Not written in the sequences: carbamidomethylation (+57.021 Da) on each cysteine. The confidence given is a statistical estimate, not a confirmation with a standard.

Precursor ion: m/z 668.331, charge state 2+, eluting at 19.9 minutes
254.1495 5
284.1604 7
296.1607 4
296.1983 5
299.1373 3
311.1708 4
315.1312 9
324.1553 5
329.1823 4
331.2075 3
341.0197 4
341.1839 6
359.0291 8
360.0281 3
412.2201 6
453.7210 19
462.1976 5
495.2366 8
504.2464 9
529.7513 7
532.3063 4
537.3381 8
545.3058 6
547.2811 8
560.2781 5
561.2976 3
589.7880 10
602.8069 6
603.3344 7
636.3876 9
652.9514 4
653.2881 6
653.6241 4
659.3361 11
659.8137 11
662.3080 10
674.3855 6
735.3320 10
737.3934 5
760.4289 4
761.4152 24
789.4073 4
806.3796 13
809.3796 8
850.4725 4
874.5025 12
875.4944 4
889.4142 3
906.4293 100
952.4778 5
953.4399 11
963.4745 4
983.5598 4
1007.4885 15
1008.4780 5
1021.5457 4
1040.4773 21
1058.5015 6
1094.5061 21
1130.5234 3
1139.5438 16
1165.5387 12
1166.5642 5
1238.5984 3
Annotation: y10 at 1040.4773, y11 at 1139.5438, y8 at 806.3796, p-NH3++ at 659.8137, p-H2O++ at 659.3361, y9 at 953.4399, y7 at 735.3320, b3 at 296.1983, y12 at 1238.5984
Possible identities: {"PVVSFAGTNSNSR": "90%"}
Modified residues: none | Calculated mass: 1334.6579 Da | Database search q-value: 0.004 | Termini: one end was not made by the enzyme | Residues whose order the peaks leave open: G7-R13

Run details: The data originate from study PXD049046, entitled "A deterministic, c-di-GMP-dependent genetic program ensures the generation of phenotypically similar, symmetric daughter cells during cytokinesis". The sample was prepared from Myxococcus xanthus. Recorded for this sample: material: cells; treatment: biotin 100 µM and cephalexin 35 µg/ml; time: 4 h; medium: 1% CTT liquid medium; extract: streptavidin enrichment of biotinylated proteins, on-bead tryptic digest. Proteolysis: trypsin. MS2 spectra: HCD, acquired on Orbitrap Exploris 480.